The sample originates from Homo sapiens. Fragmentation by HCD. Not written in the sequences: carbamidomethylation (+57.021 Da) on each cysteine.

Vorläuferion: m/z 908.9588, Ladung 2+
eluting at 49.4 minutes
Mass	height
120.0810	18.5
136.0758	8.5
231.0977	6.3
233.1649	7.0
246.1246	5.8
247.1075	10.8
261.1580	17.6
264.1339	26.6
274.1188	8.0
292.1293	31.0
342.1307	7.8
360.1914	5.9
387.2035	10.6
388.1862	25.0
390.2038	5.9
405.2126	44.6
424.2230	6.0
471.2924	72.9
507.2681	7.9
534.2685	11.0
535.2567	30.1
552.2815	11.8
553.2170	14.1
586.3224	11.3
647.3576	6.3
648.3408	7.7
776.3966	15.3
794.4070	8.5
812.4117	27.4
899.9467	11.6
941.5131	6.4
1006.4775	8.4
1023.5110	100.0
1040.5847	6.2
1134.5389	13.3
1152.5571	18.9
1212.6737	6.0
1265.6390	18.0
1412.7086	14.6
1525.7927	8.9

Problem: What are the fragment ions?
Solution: {"imm(F)": 120.0810, "imm(Y)": 136.0758, "y2": 261.1580, "a2": 264.1339, "b2-H2O": 274.1188, "b2": 292.1293, "int. PED": 342.1307, "b3-H2O": 387.2035, "b3-NH3": 388.1862, "int. FLE": 390.2038, "b3": 405.2126, "int. YLF": 424.2230, "y4": 471.2924, "b4-H2O": 534.2685, "b4-NH3": 535.2567, "b4": 552.2815, "y5": 586.3224, "b5-H2O": 647.3576, "b5-NH3": 648.3408, "b6-H2O": 776.3966, "b6": 794.4070, "y7": 812.4117, "prec-H2O^2": 899.9467, "y9-NH3": 1006.4775, "y9": 1023.5110, "y10-H2O": 1134.5389, "y10": 1152.5571, "y11": 1265.6390, "y12": 1412.7086, "y13": 1525.7927}

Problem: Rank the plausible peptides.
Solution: QYLFLEPNPEDPLNK
Est. probability: 0.99

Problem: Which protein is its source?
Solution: NEDD8-conjugating enzyme Ubc12 (UBE2M, P61081), residues 133 to 147.